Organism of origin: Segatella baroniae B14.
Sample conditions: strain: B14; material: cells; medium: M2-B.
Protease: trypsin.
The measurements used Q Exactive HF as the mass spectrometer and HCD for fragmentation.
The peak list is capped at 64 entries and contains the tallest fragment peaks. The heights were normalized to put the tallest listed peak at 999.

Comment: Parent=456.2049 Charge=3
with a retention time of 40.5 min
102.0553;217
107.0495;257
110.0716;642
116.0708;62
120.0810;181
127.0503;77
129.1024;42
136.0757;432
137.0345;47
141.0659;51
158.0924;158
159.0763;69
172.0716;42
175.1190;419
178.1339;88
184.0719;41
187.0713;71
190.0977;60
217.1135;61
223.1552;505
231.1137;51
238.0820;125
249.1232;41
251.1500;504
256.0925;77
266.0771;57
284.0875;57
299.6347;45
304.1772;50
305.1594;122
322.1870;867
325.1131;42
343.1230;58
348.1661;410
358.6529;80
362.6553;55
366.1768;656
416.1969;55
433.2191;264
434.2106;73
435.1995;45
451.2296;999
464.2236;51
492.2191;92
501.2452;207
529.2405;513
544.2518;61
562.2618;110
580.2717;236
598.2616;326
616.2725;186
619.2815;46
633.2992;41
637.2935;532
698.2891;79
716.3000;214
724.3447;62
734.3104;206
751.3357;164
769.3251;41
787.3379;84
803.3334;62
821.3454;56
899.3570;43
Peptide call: HIDYSNGEEFR
Estimated confidence: 99%
PTMs: none
Calculated monoisotopic mass: 1365.5949 Da
Mass error: -1.5 ppm
Share of listed intensity explained: 82%
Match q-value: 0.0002
Neutral mass: 1365.593 Da
Residues the ladder does not order: H1-I2
Annotated peaks: 102.0553 [imm. E], 110.0716 [imm. H], 120.0810 [imm. F], 136.0757 [imm. Y], 158.0924 [y1-NH3], 159.0763 [internal GE-CO], 172.0716 [internal NG], 175.1190 [y1], 187.0713 [internal GE], 217.1135 [y3-H2O^2+], 223.1552 [a2], 251.1500 [b2], 299.6347 [b5-H2O^2+], 304.1772 [y2-H2O], 305.1594 [y2-NH3], 322.1870 [y2], 348.1661 [b3-H2O], 366.1768 [b3], 433.2191 [y3-H2O], 451.2296 [y3], 492.2191 [y8-H2O^2+], 501.2452 [a4], 529.2405 [b4], 562.2618 [y4-H2O], 580.2717 [y4], 598.2616 [b5-H2O], 616.2725 [b5], 619.2815 [y5-H2O], 637.2935 [y5], 734.3104 [y6-NH3], 751.3357 [y6], 769.3251 [b7-H2O], 787.3379 [b7], 821.3454 [y7-NH3], 899.3570 [b8-NH3]